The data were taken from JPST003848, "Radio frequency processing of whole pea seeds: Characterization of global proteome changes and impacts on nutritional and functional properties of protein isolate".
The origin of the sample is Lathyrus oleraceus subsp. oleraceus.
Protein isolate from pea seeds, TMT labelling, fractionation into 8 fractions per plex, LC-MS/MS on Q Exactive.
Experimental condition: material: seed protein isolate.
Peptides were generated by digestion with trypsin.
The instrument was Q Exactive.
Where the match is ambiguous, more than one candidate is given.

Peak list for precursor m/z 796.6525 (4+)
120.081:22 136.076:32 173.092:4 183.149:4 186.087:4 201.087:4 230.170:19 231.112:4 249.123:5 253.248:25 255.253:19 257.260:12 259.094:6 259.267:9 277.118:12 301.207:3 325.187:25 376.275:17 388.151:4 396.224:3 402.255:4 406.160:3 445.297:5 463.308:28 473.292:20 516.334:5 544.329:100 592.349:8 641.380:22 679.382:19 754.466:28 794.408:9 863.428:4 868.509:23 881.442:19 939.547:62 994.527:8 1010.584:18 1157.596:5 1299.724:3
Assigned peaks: 376.28 -> y1, 463.31 -> y2, 592.35 -> y3, 679.38 -> y4, 794.41 -> y5, 881.44 -> y6, 994.53 -> y7, 1157.60 -> y8, 301.21 -> b1, 402.26 -> b2, 473.29 -> b3, 544.33 -> b4, 641.38 -> b5, 754.47 -> b6, 868.51 -> b7, 939.55 -> b8, 1010.58 -> b9, 863.43 -> y6-H2O, 445.30 -> a3, 516.33 -> a4, 173.09 -> int TA, 186.09 -> int NA, 201.09 -> int AE, 249.12 -> int EF-CO, 259.09 -> int EE, 277.12 -> int EF, 325.19 -> int PLN, 388.15 -> int EEF-H2O, 396.22 -> int APLN, 406.16 -> int EEF, 120.08 -> imm. F, 136.08 -> imm. Y, 230.17 -> tag ion
Candidate: [+229.1629]-ATAAPLNAAYTAEEFEFYLSDSESK[+229.1629] (99%)
Modifications: a TMT 6/10/11-plex tag on the N-terminus and a TMT 6/10/11-plex tag on K25; Chemical formula: C138[13C]8H217N29[15N]2O48; Mass error: +3.4 ppm; Bond coverage: 17 of 24; Protein: Oxalate--CoA ligase (KIW84_012863, A0A9D5GWX9); Protein positions: 81-105